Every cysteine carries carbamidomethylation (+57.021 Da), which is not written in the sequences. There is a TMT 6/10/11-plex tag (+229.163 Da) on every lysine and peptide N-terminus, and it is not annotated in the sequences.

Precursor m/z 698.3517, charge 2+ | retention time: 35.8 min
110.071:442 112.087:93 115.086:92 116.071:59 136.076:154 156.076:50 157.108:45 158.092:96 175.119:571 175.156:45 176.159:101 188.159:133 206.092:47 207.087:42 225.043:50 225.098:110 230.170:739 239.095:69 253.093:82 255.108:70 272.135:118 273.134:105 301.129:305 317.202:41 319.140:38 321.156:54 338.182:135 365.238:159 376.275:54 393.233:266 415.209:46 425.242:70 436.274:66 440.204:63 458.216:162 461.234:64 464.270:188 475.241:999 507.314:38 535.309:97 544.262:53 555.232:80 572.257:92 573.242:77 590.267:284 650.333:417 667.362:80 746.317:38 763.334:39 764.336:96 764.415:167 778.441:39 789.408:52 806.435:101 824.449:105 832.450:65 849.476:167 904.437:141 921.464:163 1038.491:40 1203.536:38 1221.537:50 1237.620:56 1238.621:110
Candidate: YAADRN(+0.98)HYR - very high
Mods: deamidation on N6 | Formula: C58[13C]4H91N18[15N]O18 | Explained intensity: 74% | Measured neutral mass: 1394.689 Da
Ions assigned: y3 at 475.241; tag ion at 230.170; y1 at 175.119; H immonium at 110.071; b4 at 650.333; internal HY at 301.129; y4 at 590.267; b1 at 393.233; b2 at 464.270; b6 at 921.464; y3-NH3 at 458.216; a1 at 365.238; Y immonium at 136.076; b6-NH3 at 904.437; y2 at 338.182; internal DR at 272.135; internal N(+0.98)H-CO at 225.098; internal HY-CO at 273.134; b5 at 806.435; b3 at 535.309; y1-NH3 at 158.092; R-NH3 immonium at 112.087; y4-H2O at 572.257; internal N(+0.98)H at 253.093; y4-NH3 at 573.242; a2 at 436.274; b6 2+ at 461.234; y2-NH3 at 321.156; b5-NH3 at 789.408; y1-H2O at 157.108; a5 at 778.441; a3 at 507.314

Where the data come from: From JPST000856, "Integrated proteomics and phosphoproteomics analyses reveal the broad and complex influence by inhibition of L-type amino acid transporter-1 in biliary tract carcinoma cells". Sample origin: Homo sapiens. Protease: trypsin. The experiment used Q Exactive as its mass spectrometer.